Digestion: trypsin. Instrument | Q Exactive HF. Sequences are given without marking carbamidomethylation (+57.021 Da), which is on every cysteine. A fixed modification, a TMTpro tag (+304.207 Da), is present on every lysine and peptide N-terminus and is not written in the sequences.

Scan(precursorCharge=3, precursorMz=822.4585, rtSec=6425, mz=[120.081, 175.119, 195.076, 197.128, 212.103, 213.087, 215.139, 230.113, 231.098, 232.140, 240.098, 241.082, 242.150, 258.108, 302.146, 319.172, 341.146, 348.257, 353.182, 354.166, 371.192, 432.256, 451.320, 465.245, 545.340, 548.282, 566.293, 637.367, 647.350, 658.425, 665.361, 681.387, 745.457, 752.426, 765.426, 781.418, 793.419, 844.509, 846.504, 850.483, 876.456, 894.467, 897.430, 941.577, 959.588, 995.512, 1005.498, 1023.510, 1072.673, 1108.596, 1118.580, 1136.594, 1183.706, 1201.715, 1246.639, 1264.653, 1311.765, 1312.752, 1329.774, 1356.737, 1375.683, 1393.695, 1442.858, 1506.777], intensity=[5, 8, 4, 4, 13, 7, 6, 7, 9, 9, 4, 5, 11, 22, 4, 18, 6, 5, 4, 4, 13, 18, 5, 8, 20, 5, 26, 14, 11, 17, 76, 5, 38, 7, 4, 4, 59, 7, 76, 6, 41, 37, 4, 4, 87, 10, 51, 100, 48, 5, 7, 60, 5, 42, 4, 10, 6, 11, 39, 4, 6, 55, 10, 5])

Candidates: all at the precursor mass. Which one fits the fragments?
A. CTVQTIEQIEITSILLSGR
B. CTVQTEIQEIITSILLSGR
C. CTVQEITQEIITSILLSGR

Choose B, CTVQTEIQEIITSILLSGR. Count the b and y ions that match: 19 for A, 23 for B and 20 for C.

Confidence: very strong, 99%
Fragment assignments: b6 1023.510, y9 959.588, y8 846.504, b3 665.361, b7 1136.594, b4 793.419, b9 1393.695, b6-18 1005.498, y10 1072.673, y11 1201.715, b5-18 876.456, y12 1329.774, y7 745.457, b5 894.467, b2 566.293, int. QE 258.108, y5 545.340, y3 319.172, y4 432.256, y6 658.425, a3 637.367, int. EIQ 371.192, int. QT-18 212.103, b3-18 647.350, y12-17 1312.752, int. IQ 242.150, b8 1264.653, y13 1442.858, a6 995.512, y2 232.140, int. TE 231.098, y1 175.119, b1 465.245, int. TE-18 213.087, int. QT 230.113, b7-18 1118.580, b9-18 1375.683, int. IT 215.139, y12-18 1311.765, b2-18 548.282, a7 1108.596, y11-18 1183.706, b10 1506.777, int. IT-18 197.128, int. QE-18 240.098, a4 765.426, int. EIQ-18 353.182, b8-18 1246.639, y3-17 302.146, y9-18 941.577